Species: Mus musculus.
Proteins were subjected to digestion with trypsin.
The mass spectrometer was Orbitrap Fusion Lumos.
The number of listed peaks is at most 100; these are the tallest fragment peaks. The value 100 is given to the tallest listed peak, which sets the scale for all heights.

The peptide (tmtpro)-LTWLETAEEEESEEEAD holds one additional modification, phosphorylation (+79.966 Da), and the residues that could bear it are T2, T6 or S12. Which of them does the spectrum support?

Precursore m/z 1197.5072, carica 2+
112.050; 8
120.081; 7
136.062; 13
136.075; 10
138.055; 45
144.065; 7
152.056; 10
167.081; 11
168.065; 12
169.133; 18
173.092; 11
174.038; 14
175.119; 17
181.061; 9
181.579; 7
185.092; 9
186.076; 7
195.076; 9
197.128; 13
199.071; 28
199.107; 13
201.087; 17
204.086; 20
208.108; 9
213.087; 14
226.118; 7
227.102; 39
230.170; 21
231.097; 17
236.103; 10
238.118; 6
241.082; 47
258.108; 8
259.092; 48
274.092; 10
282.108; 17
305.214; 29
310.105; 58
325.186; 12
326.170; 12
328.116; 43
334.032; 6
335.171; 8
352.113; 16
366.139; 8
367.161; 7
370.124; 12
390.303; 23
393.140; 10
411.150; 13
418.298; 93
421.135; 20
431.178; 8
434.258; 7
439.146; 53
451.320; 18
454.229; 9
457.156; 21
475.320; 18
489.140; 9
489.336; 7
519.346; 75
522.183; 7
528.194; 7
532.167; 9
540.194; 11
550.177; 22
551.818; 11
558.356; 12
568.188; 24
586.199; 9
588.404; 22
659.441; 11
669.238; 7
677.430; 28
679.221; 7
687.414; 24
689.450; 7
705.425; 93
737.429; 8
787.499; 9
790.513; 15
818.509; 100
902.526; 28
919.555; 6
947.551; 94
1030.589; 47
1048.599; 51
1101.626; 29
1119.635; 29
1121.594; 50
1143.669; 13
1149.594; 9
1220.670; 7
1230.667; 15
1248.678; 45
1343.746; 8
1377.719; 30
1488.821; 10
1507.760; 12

It is on S12, making the peptide (tmtpro)-LTWLETAEEEES(ph)EEEAD. Supporting ion data: b_6 at 1048.599, b_8 at 1248.678 and b_9 at 1377.719. Fit: S12, not T6. Compatible with b_3 at 705.425, b_4 at 818.509 and b_5 at 947.551: S12. Not compatible: T2.

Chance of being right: 99%
Peak identities:
ion	m/z
cleaved tag	305.214
a_1	390.303
b_1	418.298
internal ETAE	431.178
b_2	519.346
a_3	677.430
b_3-H2O	687.414
b_3	705.425
a_4	790.513
b_4	818.509
a_5	919.555
b_5	947.551
b_6-H2O	1030.589
b_6	1048.599
b_7-H2O	1101.626
b_7	1119.635
b_8-H2O	1230.667
b_8	1248.678
b_9	1377.719